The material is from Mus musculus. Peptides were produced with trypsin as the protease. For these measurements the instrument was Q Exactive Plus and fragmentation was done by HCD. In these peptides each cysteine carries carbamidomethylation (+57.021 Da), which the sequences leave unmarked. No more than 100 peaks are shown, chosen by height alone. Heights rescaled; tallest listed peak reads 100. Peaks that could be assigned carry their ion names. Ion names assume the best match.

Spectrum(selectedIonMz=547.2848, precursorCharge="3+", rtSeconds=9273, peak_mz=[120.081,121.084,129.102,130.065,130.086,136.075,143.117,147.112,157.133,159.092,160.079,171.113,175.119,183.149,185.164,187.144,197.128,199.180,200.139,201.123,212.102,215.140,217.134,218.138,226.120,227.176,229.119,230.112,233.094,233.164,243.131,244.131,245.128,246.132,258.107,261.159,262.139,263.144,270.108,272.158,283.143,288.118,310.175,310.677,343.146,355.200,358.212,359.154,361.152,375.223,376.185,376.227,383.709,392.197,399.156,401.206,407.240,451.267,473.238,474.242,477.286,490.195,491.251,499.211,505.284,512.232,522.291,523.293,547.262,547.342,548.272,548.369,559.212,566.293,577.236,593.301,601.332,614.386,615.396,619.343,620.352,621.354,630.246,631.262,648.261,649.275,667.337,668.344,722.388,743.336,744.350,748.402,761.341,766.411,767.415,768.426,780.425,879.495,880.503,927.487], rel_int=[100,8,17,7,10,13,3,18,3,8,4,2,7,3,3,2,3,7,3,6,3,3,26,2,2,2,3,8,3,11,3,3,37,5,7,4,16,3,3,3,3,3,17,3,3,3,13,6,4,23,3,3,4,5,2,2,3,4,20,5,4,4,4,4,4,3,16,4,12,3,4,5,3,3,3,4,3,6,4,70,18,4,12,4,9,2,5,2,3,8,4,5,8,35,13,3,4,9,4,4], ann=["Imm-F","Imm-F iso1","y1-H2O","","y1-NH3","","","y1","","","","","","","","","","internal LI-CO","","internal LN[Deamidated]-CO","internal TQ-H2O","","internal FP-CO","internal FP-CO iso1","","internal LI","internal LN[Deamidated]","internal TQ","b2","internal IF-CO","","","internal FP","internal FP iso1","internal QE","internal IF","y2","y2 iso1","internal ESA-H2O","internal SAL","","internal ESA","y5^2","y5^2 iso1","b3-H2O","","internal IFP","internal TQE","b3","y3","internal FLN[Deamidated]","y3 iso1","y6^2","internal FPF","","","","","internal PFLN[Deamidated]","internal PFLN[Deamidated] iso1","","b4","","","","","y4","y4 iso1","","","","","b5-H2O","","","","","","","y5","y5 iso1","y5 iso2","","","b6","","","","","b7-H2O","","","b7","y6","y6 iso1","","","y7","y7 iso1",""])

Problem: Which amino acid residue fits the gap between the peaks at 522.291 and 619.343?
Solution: That is a gap of 97.052, so it matches proline (P) (residue mass 97.053).

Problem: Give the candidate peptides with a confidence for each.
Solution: MTQESALIFPFLN[Deamidated]K [high, 99%]

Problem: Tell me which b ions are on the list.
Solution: b2, b3, b4, b6 and b7.

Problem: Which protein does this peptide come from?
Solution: Cell adhesion molecule 3 (Cadm3, Q99N28), residues 276 to 289.